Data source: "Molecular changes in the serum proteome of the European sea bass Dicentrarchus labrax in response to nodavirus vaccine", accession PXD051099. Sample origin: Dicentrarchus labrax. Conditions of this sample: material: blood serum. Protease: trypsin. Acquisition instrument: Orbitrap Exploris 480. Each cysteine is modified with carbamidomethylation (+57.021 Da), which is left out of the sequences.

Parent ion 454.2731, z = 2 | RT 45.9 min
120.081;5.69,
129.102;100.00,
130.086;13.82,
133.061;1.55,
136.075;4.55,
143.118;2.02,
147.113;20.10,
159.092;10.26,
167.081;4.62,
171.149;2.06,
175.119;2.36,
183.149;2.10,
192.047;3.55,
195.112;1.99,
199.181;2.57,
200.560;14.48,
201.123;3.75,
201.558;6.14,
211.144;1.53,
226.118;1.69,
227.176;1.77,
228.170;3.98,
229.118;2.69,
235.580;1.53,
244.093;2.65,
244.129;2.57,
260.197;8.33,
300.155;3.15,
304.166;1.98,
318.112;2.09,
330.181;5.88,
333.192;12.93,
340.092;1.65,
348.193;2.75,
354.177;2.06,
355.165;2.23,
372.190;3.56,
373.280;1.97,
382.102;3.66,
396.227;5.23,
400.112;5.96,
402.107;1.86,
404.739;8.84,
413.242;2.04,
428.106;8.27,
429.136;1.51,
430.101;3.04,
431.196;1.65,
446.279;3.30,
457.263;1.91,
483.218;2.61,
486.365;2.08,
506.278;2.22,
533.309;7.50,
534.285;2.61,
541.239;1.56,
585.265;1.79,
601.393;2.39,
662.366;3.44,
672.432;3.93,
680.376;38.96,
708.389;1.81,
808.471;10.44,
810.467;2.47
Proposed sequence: VKFSLWK (confident, 99%)
Precursor error: -1.2 ppm; Share of listed intensity explained: 64%; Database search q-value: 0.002; Protein's organism: Dicentrarchus labrax; Precursor neutral mass: 906.532 Da; Residues the ladder does not order: none
Interpreted peaks: 129.102 = y1-H2O | 680.376 = y5 | 147.113 = y1 | 130.086 = y1-NH3 | 333.192 = y2 | 808.471 = y6 | 159.092 = W immonium | 404.739 = y6++ | 533.309 = y4 | 330.181 = internal-FSL-H2O | 120.081 = F immonium | 396.227 = y6-NH3++ | 228.170 = b2 | 662.366 = y5-H2O | 446.279 = y3 | 348.193 = internal-FSL | 211.144 = b2-NH3